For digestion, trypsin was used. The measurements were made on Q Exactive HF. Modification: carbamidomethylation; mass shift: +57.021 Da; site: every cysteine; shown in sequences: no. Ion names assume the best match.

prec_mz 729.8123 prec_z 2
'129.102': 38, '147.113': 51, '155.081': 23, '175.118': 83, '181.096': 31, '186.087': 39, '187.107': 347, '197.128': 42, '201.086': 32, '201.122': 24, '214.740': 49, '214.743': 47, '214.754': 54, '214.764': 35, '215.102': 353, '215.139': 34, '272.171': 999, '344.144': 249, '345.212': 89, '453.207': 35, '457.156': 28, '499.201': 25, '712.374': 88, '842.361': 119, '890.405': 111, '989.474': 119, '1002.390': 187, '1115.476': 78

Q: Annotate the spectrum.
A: 175.12 (y1 +R), 272.17 (y2 +P), 842.36 (y7), 1002.39 (y8 +C), 1115.48 (y9 +I), 215.10 (b2 +DV), 344.14 (b3 +E), 187.11 (a2), 457.16 (internal-PEDD)

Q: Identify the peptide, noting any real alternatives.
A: DVEICNPEDDPR
P(correct): 99%

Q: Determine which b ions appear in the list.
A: b2 and b3.